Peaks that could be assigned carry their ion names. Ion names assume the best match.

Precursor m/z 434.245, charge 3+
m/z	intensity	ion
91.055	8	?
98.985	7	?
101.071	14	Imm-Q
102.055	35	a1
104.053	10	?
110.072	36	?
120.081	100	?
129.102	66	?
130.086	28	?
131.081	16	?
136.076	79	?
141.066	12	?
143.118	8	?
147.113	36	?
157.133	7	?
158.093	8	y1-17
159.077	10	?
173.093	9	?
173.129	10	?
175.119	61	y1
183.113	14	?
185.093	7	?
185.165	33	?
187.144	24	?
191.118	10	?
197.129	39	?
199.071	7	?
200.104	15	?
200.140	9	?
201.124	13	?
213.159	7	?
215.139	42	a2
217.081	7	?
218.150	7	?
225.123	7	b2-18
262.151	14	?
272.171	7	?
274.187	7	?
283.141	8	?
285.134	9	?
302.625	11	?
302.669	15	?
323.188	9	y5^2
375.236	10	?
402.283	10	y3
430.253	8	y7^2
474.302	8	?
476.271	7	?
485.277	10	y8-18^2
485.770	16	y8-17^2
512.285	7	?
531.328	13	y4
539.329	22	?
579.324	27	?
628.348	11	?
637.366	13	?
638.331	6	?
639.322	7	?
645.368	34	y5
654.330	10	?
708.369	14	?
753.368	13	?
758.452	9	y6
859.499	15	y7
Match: ELAQTINEVKR, high
Formula: C55H97N17O19
Explained intensity: 25%
Backbone bonds with an ion: 6 of 10
Protein match: Guanine nucleotide exchange factor VAV2 (EmuJ_000256800, A0A087W2B6)
Observed mass: 1299.713 Da
Residues whose order the peaks leave open: E1-Q4, V9-K10

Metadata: The sample was obtained from Echinococcus multilocularis. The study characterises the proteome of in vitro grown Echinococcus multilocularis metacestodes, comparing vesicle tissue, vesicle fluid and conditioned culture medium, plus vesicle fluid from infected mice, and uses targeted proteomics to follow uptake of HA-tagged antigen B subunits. Vesicle tissue lysed in 8 M urea, reduced, alkylated, short SDS-PAGE, lane cut into five slices, in-gel trypsin digestion; nanoLC C18 40-min gradient on Q Exactive, data-dependent top-10 label-free acquisition. The sample: material: metacestode vesicle tissue; method: nanoLC C18, Q Exactive, data-dependent label-free. The protease here was trypsin. Fragmentation = HCD.